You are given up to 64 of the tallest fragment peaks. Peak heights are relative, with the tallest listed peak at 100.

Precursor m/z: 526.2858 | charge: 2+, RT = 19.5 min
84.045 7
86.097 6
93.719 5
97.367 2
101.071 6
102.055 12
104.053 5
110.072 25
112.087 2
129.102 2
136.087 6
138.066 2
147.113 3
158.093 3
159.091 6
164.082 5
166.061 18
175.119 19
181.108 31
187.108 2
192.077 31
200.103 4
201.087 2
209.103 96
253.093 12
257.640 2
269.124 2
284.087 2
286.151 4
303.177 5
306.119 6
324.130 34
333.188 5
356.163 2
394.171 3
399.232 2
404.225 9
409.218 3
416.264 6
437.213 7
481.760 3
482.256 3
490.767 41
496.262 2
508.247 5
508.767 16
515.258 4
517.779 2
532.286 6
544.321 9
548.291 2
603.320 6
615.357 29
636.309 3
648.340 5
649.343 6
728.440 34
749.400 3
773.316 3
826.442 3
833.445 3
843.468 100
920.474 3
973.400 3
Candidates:
- AHDLAQLQR 0.99
Mods: none; Chemical formula: C44H74N16O14; Mass error: +0.0 ppm; Explained intensity: 73%; Bond coverage: 8 of 8; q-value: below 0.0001; From protein: Lipopolysaccharide assembly protein A domain-containing protein (Pden_3788, A1B8L0); Position in protein: 84-92; Organism: Paracoccus denitrificans; Observed mass: 1050.557 Da
Fragment ions:
84.045 7 immonium Q-NH3
86.097 6 immonium L/I
93.719 5 unknown
97.367 2 unknown
101.071 6 immonium Q
102.055 12 unknown
104.053 5 unknown
110.072 25 immonium H
112.087 2 immonium R-NH3
129.102 2 unknown
136.087 6 unknown
138.066 2 unknown
147.113 3 unknown
158.093 3 y1-NH3
159.091 6 unknown
164.082 5 unknown
166.061 18 unknown
175.119 19 y1
181.108 31 a2
187.108 2 unknown
192.077 31 unknown
200.103 4 int. AQ
201.087 2 unknown
209.103 96 b2
253.093 12 int. HD
257.640 2 unknown
269.124 2 unknown
284.087 2 unknown
286.151 4 y2-NH3
303.177 5 y2
306.119 6 b3-H2O
324.130 34 b3
333.188 5 unknown
356.163 2 unknown
394.171 3 unknown
399.232 2 y3-NH3
404.225 9 unknown
409.218 3 a4
416.264 6 y3
437.213 7 b4
481.760 3 y8-H2O++
482.256 3 y8-NH3++
490.767 41 y8++
496.262 2 unknown
508.247 5 b5
508.767 16 unknown
515.258 4 unknown
517.779 2 unknown
532.286 6 unknown
544.321 9 y4
548.291 2 unknown
603.320 6 unknown
615.357 29 y5
636.309 3 b6
648.340 5 unknown
649.343 6 unknown
728.440 34 y6
749.400 3 b7
773.316 3 unknown
826.442 3 y7-NH3
833.445 3 unknown
843.468 100 y7
920.474 3 unknown
973.400 3 unknown

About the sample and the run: Species: Paracoccus denitrificans SD1. The sample: material: cells. Cleaved with trypsin. Spectra were recorded on Orbitrap Exploris 480 using HCD fragmentation.